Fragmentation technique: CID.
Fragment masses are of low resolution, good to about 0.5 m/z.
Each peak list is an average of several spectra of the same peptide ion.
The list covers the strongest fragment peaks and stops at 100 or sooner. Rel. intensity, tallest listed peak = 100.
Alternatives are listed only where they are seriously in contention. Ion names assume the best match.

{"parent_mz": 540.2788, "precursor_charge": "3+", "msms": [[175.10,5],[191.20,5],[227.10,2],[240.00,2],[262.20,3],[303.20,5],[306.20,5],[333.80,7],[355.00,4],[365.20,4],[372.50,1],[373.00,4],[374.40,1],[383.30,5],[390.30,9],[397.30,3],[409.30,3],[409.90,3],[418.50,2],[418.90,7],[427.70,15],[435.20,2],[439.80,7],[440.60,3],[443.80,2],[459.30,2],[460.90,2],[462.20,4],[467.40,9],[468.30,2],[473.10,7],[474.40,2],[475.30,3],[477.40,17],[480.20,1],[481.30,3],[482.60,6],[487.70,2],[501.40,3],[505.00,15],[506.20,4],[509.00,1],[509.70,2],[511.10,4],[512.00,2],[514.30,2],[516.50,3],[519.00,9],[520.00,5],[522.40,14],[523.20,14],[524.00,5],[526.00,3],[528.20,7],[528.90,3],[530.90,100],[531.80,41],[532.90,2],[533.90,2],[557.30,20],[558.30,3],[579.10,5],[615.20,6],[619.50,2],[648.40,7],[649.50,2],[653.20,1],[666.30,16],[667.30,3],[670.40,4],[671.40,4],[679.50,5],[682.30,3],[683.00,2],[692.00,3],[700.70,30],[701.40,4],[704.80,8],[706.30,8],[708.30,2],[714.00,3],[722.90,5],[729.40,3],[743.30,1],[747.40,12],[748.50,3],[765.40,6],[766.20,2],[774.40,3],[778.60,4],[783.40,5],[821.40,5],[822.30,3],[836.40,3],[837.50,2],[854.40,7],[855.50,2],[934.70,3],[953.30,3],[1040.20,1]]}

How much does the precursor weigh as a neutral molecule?
1617.815 Da, where the mass equals 3 times (m/z − 1.00728).

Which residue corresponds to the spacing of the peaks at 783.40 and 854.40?
Gap of 71.00 observed, consistent with residue mass 71.04 for alanine (A).

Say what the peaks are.
175.10  y1
262.20  y2
390.30  y3
666.30  y5
557.30  b5
783.40  b7
854.40  b8
427.70  b8++
477.40  b9++
747.40  y6-H2O
523.20  y9-NH3++ or y9-H2O++
558.30  b5 13C
667.30  y5 13C
748.50  y6-H2O 13C
855.50  b8 13C

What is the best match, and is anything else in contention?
{"RISTVPEAVEM[+15.9949]QSR": 0.99}

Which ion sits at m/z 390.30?
At m/z 390.30: y3, corresponding to the last 3 residues (QSR), charge 1+.